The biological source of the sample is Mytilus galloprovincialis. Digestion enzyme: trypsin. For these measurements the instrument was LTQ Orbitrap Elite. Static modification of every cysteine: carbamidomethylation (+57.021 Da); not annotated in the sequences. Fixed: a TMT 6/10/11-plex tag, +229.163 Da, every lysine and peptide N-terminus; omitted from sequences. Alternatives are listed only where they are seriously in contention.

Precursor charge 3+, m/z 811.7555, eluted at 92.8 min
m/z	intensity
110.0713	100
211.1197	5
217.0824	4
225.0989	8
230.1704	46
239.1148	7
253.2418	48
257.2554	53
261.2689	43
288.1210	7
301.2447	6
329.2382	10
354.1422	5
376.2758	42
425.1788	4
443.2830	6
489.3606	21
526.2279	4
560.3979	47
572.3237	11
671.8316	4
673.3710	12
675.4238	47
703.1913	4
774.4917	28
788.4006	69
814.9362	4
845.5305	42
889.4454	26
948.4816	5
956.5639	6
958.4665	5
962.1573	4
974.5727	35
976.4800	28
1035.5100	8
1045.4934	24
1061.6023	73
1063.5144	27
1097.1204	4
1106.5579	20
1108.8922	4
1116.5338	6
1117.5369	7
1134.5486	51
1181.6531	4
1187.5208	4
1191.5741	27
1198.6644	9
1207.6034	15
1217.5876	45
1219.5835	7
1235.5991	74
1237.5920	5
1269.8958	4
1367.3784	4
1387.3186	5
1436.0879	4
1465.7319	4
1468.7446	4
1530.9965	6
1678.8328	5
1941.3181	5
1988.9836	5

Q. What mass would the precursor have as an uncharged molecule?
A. 2432.245 Da, which is the difference m/z − 1.00728 multiplied by 3.

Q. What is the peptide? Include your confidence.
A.
1. VNETDTSSATHSEAVDALK (confidence 99%)

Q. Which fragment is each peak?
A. immonium H at 110.0713, int(TH-CO) at 211.1197, int(TD) at 217.0824, int(HS) at 225.0989, tag ion at 230.1704, int(TH) at 239.1148, int(SEA) at 288.1210, a1 at 301.2447, b1 at 329.2382, int(HSE) at 354.1422, y1 at 376.2758, int(HSEA) at 425.1788, b2 at 443.2830, y2 at 489.3606, y3 at 560.3979, b3 at 572.3237, b4 at 673.3710, y4 at 675.4238, y5 at 774.4917, b5 at 788.4006, y6 at 845.5305, b6 at 889.4454, a7 at 948.4816, y7-H2O at 956.5639, b7-H2O at 958.4665, y7 at 974.5727, b7 at 976.4800, a8 at 1035.5100, b8-H2O at 1045.4934, y8 at 1061.6023, b8 at 1063.5144, a9 at 1106.5579, b9-H2O at 1116.5338, b9-H2O+i at 1117.5369, b9 at 1134.5486, y9 at 1198.6644, a10 at 1207.6034, b10-H2O at 1217.5876, b10 at 1235.5991

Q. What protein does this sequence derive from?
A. Disks large protein 1 (MGAL_10B041582, A0A8B6ENN7), residues 142 to 160.

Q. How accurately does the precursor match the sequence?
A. The calculated value is m/z 811.7552, and the resulting error is +0.4 ppm.

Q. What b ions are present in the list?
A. b1, b2, b3, b4, b5, b6, b7, b8, b9 and b10.